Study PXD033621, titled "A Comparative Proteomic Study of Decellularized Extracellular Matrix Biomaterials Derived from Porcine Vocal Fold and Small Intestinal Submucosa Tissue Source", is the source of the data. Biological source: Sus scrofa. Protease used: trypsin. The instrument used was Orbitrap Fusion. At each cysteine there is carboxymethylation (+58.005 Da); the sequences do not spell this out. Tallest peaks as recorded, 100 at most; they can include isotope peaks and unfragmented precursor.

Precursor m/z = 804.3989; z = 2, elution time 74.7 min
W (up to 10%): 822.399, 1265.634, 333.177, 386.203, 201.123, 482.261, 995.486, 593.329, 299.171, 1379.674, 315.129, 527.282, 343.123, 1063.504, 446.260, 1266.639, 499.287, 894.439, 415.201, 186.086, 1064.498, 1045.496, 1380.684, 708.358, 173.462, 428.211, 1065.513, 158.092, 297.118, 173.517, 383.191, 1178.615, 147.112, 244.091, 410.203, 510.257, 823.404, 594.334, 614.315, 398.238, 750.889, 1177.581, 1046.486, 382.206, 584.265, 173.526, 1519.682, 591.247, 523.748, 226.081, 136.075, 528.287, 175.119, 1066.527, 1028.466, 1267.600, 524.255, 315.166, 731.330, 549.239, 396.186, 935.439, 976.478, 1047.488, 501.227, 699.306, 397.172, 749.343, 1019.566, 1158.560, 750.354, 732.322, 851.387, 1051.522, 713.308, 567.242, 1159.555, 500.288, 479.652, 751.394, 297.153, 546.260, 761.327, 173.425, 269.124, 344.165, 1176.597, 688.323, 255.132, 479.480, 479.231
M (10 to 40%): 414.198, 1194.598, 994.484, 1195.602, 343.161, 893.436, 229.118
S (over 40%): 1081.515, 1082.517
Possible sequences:
  VENAISTANDFLGEK (prob. 99%)
Mods: none | Chemical formula: C69H110N18O26 | Error: -0.4 ppm | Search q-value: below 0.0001 | Observed mass: 1606.783 Da | Residues the ladder does not order: V1-E2, G13-E14
Peaks accounted for: 1081.515 -> y10+ | 1082.517 -> y10+ M+1 | 414.198 -> b4+ | 1194.598 -> y11+ | 994.484 -> y9+ | 1195.602 -> y11+ M+1 | 343.161 -> b3+ | 893.436 -> y8+ | 229.118 -> b2+ | 822.399 -> y7+ | 1265.634 -> y12+ | 333.177 -> y3+ | 386.203 -> a4+ | 201.123 -> a2+ | 995.486 -> y9+ M+1 | 593.329 -> y5+ | 299.171 -> int(NAI) | 1379.674 -> y13+ | 315.129 -> int(ENA) | 527.282 -> b5+ | 1063.504 -> y10-H2O+ | 446.260 -> y4+ | 1266.639 -> y12+ M+1 | 499.287 -> a5+ | 894.439 -> y8+ M+1 | 415.201 -> b4+ M+1 | 186.086 -> int(NA) | 1064.498 -> y10-H2O+ M+1 | 1380.684 -> y13+ M+1 | 708.358 -> y6+ | 428.211 -> int(ENAI) | 158.092 -> int(NA-CO) | 297.118 -> int(ENA-H2O) | 147.112 -> y1+ | 244.091 -> int(EN) | 510.257 -> b5-NH3+ | 823.404 -> y7+ M+1 | 594.334 -> y5+ M+1 | 614.315 -> b6+ | 1177.581 -> y11-NH3+ | 226.081 -> int(EN-H2O) | 528.287 -> b5+ M+1 | 315.166 -> a3+ | 396.186 -> b4-H2O+ | 976.478 -> y9-H2O+ | 397.172 -> b4-NH3+ | 500.288 -> a5+ M+1 | 344.165 -> b3+ M+1 | 1176.597 -> y11-H2O+